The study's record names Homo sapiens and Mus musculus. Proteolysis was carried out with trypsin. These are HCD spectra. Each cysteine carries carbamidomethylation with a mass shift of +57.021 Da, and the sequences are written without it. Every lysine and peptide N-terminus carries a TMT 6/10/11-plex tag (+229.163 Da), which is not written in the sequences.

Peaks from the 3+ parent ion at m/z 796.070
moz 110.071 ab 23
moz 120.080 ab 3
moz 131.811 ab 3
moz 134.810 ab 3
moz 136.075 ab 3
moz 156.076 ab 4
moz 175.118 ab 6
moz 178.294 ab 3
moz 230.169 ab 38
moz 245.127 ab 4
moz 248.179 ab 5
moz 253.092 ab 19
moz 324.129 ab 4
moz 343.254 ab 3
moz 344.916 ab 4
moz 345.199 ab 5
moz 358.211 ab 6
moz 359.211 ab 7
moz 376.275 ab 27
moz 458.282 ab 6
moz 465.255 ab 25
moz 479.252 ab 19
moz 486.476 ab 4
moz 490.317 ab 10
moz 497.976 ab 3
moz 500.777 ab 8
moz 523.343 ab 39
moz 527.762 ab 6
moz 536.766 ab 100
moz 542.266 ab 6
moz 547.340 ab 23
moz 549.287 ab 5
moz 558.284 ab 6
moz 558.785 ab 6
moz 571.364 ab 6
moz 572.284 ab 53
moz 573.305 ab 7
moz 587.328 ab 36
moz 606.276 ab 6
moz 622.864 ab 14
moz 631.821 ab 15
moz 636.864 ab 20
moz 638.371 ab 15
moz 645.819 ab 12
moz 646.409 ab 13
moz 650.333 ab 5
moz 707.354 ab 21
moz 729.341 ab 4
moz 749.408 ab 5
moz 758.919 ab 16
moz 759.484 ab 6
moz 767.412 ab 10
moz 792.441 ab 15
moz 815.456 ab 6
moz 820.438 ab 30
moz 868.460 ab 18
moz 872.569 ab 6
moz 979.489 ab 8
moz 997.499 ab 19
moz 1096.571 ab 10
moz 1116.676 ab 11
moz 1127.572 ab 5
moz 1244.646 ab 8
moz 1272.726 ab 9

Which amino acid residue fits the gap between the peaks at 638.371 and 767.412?
Observed 129.041, residue mass 129.043, matched to glutamate (E).

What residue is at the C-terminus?
K, that is, lysine.

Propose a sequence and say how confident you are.
EW(kyn)TGLHDAFVETEDFK [high]

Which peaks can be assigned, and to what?
376.28 y1; 523.34 y2; 638.37 y3; 767.41 y4; 868.46 y5; 997.50 y6; 1096.57 y7; 359.21 b1; 549.29 b2; 650.33 b3; 707.35 b4; 820.44 b5; 479.25 b6²⁺; 536.77 b7²⁺; 572.28 b8²⁺; 645.82 b9²⁺; 749.41 y4-H2O; 979.49 y6-H2O; 527.76 b7-H2O²⁺; 792.44 a5; 253.09 int(HD); 324.13 int(HDA); 110.07 immonium H; 120.08 immonium F; 230.17 intact tag

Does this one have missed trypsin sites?
Count: 0.

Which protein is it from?
Sphingomyelin phosphodiesterase 2 (Smpd2, O70572, Mus musculus), residues 193 to 208.